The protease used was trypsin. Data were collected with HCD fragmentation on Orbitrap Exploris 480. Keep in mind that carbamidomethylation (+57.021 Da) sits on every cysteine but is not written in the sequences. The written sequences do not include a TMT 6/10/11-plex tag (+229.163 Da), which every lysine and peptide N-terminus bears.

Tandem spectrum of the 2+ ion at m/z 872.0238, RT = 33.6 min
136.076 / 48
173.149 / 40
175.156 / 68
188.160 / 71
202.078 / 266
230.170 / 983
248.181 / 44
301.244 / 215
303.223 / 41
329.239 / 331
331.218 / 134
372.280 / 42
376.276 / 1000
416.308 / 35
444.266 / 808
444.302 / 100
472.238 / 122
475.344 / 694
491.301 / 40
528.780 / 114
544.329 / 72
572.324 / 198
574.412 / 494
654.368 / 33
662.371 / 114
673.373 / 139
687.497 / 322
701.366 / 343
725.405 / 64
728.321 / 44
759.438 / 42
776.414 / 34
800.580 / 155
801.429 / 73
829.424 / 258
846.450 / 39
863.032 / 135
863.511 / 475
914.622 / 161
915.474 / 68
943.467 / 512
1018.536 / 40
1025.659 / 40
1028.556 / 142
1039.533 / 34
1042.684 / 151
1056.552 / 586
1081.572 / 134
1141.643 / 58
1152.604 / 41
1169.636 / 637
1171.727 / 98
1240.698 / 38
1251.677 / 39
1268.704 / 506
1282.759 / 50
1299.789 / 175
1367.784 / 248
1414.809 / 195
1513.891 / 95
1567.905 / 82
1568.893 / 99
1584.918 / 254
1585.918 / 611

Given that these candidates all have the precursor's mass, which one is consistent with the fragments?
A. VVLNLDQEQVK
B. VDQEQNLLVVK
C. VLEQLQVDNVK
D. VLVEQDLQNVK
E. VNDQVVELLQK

Selected: B, VDQEQNLLVVK. Compare the matched b and y ions: 6 for A, 20 for B, 6 for C, 6 for D and 4 for E.

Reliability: near certain
Annotation: tag ion 230.170 | a1 301.244 | b1 329.239 | y1 376.276 | b2 444.266 | y2 475.344 | a3 544.329 | b3 572.324 | y3 574.412 | a4 673.373 | y4 687.497 | b4 701.366 | y5 800.580 | a5 801.429 | b5 829.424 | precursor-NH3++ 863.511 | y6 914.622 | a6 915.474 | b6 943.467 | y7-NH3 1025.659 | a7 1028.556 | b7-NH3 1039.533 | y7 1042.684 | b7 1056.552 | a8 1141.643 | b8-NH3 1152.604 | b8 1169.636 | y8 1171.727 | b9-NH3 1251.677 | b9 1268.704 | y9-NH3 1282.759 | y9 1299.789 | b10 1367.784 | y10 1414.809